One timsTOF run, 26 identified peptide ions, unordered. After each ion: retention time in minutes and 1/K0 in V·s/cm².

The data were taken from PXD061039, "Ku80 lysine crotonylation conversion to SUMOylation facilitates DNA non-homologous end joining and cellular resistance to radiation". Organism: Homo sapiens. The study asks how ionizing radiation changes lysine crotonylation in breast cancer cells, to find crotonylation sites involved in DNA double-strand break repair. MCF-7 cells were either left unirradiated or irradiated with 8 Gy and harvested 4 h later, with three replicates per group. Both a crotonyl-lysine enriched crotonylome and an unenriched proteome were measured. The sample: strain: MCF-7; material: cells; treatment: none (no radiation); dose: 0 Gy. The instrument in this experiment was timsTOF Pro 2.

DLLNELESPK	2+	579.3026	48.1	0.949
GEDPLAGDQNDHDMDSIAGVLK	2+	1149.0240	51.2	1.265
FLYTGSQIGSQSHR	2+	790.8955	16.9	1.120
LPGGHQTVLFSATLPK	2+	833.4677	40.9	1.111
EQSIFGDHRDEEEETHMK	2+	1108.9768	12.0	1.197
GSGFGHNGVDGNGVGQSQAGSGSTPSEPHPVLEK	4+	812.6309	20.6	1.018
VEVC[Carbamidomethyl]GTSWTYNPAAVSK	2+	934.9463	41.1	1.126
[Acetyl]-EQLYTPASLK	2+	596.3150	46.5	0.914
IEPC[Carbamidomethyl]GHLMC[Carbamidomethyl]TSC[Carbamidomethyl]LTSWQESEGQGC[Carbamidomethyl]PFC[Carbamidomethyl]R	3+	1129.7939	52.3	1.065
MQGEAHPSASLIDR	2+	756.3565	13.0	1.052
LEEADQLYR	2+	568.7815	18.3	0.915
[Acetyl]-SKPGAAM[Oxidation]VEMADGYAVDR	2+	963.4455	36.0	1.142
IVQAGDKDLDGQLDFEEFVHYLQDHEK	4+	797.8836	72.7	1.020
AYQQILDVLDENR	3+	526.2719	58.4	0.808
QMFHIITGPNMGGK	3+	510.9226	34.6	0.835
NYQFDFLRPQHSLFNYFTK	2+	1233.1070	70.5	1.329
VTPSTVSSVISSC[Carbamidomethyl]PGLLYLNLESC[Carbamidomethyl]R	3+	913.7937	78.6	1.031
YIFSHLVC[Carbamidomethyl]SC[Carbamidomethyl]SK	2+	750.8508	29.7	1.058
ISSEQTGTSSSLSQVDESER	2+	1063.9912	17.2	1.162
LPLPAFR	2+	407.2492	39.4	0.776
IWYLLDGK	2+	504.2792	52.0	0.854
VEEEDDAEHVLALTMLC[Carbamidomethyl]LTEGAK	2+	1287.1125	81.8	1.352
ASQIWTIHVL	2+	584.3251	61.3	0.906
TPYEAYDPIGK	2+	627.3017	29.3	0.928
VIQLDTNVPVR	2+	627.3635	35.3	0.956
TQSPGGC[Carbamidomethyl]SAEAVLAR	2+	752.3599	18.6	1.031